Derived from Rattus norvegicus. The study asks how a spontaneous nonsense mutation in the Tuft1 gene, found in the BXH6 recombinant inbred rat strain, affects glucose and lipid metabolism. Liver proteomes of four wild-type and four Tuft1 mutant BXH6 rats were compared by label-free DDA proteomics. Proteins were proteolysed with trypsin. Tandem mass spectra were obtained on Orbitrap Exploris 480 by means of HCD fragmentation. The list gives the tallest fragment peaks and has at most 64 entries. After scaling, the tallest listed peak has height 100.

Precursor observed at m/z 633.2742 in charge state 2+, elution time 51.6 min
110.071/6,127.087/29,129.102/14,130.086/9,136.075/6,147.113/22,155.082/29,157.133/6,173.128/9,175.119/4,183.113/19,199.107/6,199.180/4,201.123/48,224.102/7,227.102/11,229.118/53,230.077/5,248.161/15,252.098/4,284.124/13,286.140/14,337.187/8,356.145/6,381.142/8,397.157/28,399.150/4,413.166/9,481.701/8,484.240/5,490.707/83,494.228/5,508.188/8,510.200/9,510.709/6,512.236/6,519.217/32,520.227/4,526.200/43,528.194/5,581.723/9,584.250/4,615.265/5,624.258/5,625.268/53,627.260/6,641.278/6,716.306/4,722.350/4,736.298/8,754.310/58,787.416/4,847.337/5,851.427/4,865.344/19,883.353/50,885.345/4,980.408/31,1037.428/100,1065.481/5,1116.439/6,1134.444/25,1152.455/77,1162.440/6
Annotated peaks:
m/z 147.113: y1 +K
m/z 248.161: y2 +T
m/z 397.157: y3 +C[+45.9877]
m/z 526.200: y4 +E
m/z 625.268: y5 +V
m/z 754.310: y6 +E
m/z 883.353: y7 +E
m/z 980.408: y8 +P
m/z 490.707: y8²⁺
m/z 1037.428: y9 +G
m/z 519.217: y9²⁺
m/z 1152.455: y10 +D
m/z 229.118: b2 +LD
m/z 286.140: b3 +G
m/z 512.236: b5 +PE
m/z 641.278: b6 +E
m/z 129.102: y1-H2O
m/z 130.086: y1-NH3
m/z 508.188: y4-H2O
m/z 736.298: y6-H2O
m/z 865.344: y7-H2O
m/z 481.701: y8-H2O²⁺
m/z 510.709: y9-NH3²⁺
m/z 1134.444: y10-H2O
m/z 494.228: b5-H2O
m/z 201.123: a2
m/z 484.240: a5
m/z 127.087: internal-GP-CO
m/z 155.082: internal-GP
m/z 199.107: internal-PE-CO
m/z 227.102: internal-PE
m/z 284.124: internal-GPE
m/z 356.145: internal-PEE
m/z 399.150: internal-DGPE
m/z 413.166: internal-GPEE
Candidate: LDGPEEVEC[+45.9877]TK (confidence 99%)
Modifications: methylthio (MMTS) blocking on C9 | Theoretical neutral mass: 1264.5315 Da | Precursor mass error: +1.8 ppm | Bonds covered: 10 of 10 | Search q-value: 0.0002 | Protein match: Beta-2-glycoprotein 1 (Apoh, P26644) | Location: 192-202